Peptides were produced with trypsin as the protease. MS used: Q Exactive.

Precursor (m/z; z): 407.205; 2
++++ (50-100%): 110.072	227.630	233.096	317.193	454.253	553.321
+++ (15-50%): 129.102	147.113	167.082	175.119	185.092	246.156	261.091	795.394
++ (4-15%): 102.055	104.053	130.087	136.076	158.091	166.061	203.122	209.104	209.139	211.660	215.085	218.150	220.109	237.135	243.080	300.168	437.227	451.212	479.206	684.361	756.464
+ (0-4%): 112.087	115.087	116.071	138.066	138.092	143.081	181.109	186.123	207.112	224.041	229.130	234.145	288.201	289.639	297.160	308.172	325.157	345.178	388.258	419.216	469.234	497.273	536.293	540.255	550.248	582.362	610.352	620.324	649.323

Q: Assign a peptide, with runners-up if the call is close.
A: EMVHAAR (99%)

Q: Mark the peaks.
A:
- y1, 175.119
- y2, 246.156
- y3, 317.193
- y4, 454.253
- y4^2, 227.630
- y5, 553.321
- y6, 684.361
- b2, 261.091
- y1-17, 158.091
- y2-17, 229.130
- y3-17, 300.168
- y4-17, 437.227
- y5-17, 536.293
- b2-18, 243.080
- b4-18, 479.206
- b5-18, 550.248
- a1, 102.055
- a2, 233.096
- int. AA-28, 115.087
- int. AA, 143.081
- int. HA-28, 181.109
- int. HA, 209.104
- int. VH-28, 209.139
- int. VH, 237.135
- int. VHA, 308.172
- imm M, 104.053
- imm H, 110.072
- imm R-17, 112.087